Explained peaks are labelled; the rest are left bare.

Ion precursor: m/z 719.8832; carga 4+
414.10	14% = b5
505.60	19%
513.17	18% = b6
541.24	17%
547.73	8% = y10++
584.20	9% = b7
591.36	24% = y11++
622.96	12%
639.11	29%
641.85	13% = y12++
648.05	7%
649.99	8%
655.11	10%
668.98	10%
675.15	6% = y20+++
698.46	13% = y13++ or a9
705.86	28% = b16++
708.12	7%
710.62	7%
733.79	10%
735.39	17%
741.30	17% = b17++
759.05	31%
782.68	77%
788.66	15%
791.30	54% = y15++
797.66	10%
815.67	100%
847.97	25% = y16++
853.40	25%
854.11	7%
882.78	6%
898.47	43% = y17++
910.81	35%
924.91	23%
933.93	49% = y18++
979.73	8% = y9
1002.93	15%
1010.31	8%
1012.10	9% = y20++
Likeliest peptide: GAGDIVAAAQGVATIDAITSDGLLDHVVAR
Reliability: 99%
Competing matches: -
Modifications: none
Molecular formula: C123H206N36O43
Error: -0.1 ppm
Bond coverage: 14 of 29
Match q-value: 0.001
Protein match: Pyridoxal phosphate-dependent aminotransferase (VNG_1524C, Q9HPQ4)
Protein positions: 328-357
Species: Halobacterium salinarum
Measured neutral mass: 2875.504 Da
Termini: one end was not made by the enzyme

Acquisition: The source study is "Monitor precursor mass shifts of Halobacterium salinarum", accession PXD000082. Species in the dataset: Halobacterium salinarum and Homo sapiens. The proteins underwent trypsin digestion. Instrument used: LTQ Orbitrap. Fragmentation used: CID. Fragment m/z values are accurate only to about 0.5.